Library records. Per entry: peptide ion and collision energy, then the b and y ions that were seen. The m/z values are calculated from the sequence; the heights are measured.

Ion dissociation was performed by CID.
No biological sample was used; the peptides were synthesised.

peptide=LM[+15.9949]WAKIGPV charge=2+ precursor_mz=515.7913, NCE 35
<peaks>
770.46: 999 y7
261.13: 235 b2
459.25: 183 y8 2+
584.38: 179 y6
447.21: 98 b3
385.24: 62 y4
215.14: 61 y2
759.42: 58 b6
272.16: 42 y3
816.44: 42 b7
646.34: 32 b5
457.25: 30 b8 2+
917.49: 9 y8
408.73: 3 b7 2+
518.24: 1 b4
292.69: 1 y6 2+
913.50: 1 b8
380.21: 1 b6 2+
257.17: 1 y5 2+
</peaks>

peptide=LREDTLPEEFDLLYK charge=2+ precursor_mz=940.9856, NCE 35
<peaks>
1345.63: 999 b11
728.39: 931 b6
1571.80: 731 b13
1153.58: 648 y9
514.26: 433 b4
536.34: 429 y4
729.86: 420 b12 2+
1458.71: 367 b12
1367.71: 349 y11
1083.53: 346 b9
1734.86: 245 b14
310.18: 211 y2
954.49: 208 b8
798.44: 201 y6
673.32: 196 b11 2+
615.31: 172 b5
615.80: 172 b10 2+
684.36: 142 y11 2+
927.48: 141 y7
1230.60: 134 b10
423.26: 120 y3
651.37: 107 y5
1266.66: 77 y10
786.40: 53 b13 2+
1611.78: 50 y13
1056.52: 42 y8
825.45: 38 b7
1482.74: 38 y12
542.27: 37 b9 2+
399.24: 34 b3
884.44: 29 y14 2+
867.93: 21 b14 2+
528.77: 14 y8 2+
270.19: 12 b2
413.23: 11 b7 2+
806.39: 8 y13 2+
477.75: 7 b8 2+
577.29: 7 y9 2+
464.24: 2 y7 2+
</peaks>

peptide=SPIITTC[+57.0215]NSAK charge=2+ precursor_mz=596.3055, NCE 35
<peaks>
781.35: 999 y7
894.43: 491 y8
680.30: 264 y6
298.18: 253 b3
411.26: 243 b4
579.26: 196 y5
512.31: 106 b5
552.79: 97 y10 2+
504.26: 93 y9 2+
1007.52: 92 y9
1045.50: 50 b10
613.36: 26 b6
419.22: 26 y4
185.09: 22 b2
305.18: 20 y3
773.39: 16 b7
887.43: 16 b8
218.15: 15 y2
974.46: 11 b9
391.18: 8 y7 2+
290.13: 7 y5 2+
447.72: 5 y8 2+
</peaks>

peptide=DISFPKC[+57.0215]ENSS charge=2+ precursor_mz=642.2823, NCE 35
<peaks>
821.35: 999 y7
589.76: 757 b10 2+
528.23: 410 y9 2+
1055.45: 255 y9
1091.48: 179 b9
968.41: 164 y8
229.12: 125 b2
463.22: 117 b4
584.77: 102 y10 2+
977.44: 100 b8
316.15: 95 b3
484.71: 94 y8 2+
546.24: 92 b9 2+
411.18: 77 y7 2+
848.40: 36 b7
596.20: 36 y5
560.27: 24 b5
724.29: 24 y6
193.08: 23 y2
307.12: 18 y3
688.37: 13 b6
436.17: 13 y4
1178.51: 7 b10
1168.53: 1 y10
</peaks>

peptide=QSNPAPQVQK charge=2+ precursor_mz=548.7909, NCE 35
<peaks>
599.35: 999 y5
767.44: 554 y7
384.22: 370 y7 2+
881.48: 154 y8
216.10: 134 b2
441.25: 129 y8 2+
498.23: 106 b5
330.14: 91 b3
484.76: 86 y9 2+
950.47: 69 b9
374.24: 67 y3
275.17: 67 y2
670.39: 64 y6
822.41: 36 b8
968.52: 25 y9
502.30: 22 y4
300.18: 13 y5 2+
723.34: 13 b7
335.70: 6 y6 2+
595.28: 5 b6
427.19: 5 b4
</peaks>

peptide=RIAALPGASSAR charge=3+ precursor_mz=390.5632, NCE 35
<peaks>
323.17: 999 y7 2+
525.35: 545 b5
375.73: 163 b8 2+
420.22: 116 y4
548.28: 73 y6
412.27: 61 b4
340.22: 56 b7 2+
311.71: 51 b6 2+
645.33: 46 y7
419.25: 40 b9 2+
333.19: 35 y3
679.42: 27 b7
491.26: 25 y5
246.13: 20 y5 2+
246.16: 20 y2
263.18: 20 b5 2+
379.71: 13 y8 2+
462.77: 9 b10 2+
175.12: 5 y1
210.61: 4 y4 2+
750.46: 4 b8
341.23: 4 b3
498.29: 2 b11 2+
270.19: 1 b2
274.64: 1 y6 2+
507.29: 1 y11 2+
900.49: 1 y10
622.40: 1 b6
206.64: 1 b4 2+
167.10: 1 y3 2+
123.58: 1 y2 2+
171.12: 1 b3 2+
758.42: 1 y8
135.60: 1 b2 2+
</peaks>

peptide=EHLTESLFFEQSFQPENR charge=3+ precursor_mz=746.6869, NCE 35
<peaks>
862.40: 999 b14 2+
515.26: 851 y4
724.84: 196 b12 2+
790.38: 163 y6
714.83: 158 y11 2+
643.32: 152 y5
681.32: 101 b11 2+
877.42: 95 y7
798.37: 69 b13 2+
957.47: 68 b8
1032.47: 66 b17 2+
975.45: 66 b16 2+
617.29: 64 b10 2+
697.32: 60 b6
810.40: 59 b7
641.30: 58 y10 2+
1005.47: 55 y8
1233.58: 42 b10
1104.54: 37 b9
289.16: 35 y2
503.24: 32 y8 2+
552.77: 28 b9 2+
771.37: 24 y12 2+
481.24: 21 b4
1361.64: 20 b11
322.16: 19 y5 2+
258.13: 19 y4 2+
610.28: 19 b5
1134.52: 14 y9
439.21: 11 y7 2+
395.70: 10 y6 2+
418.20: 9 y3
879.41: 8 y14 2+
1448.67: 5 b12
241.12: 5 b4 2+
479.24: 5 b8 2+
910.93: 5 b15 2+
267.11: 4 b2
1595.74: 4 b13
380.19: 4 b3
1281.59: 3 y10
986.48: 2 y16 2+
1428.65: 2 y11
</peaks>

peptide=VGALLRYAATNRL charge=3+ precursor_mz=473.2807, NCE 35
<peaks>
659.88: 999 y12 2+
631.37: 763 y11 2+
539.31: 671 y9 2+
574.33: 419 y5
422.76: 404 b8 2+
595.85: 393 y10 2+
503.29: 276 y4
458.27: 200 b9 2+
482.77: 153 y8 2+
341.22: 130 b4
228.13: 123 b3
157.10: 121 b2
402.25: 91 y3
387.24: 60 b7 2+
645.37: 60 y6
305.71: 58 b6 2+
454.30: 57 b5
844.50: 40 b8
610.40: 40 b6
508.80: 38 b10 2+
808.43: 35 y7
287.67: 28 y5 2+
773.47: 26 b7
252.15: 23 y4 2+
404.72: 22 y7 2+
643.87: 20 b12 2+
915.54: 13 b9
323.19: 9 y6 2+
565.82: 6 b11 2+
1016.59: 1 b10
</peaks>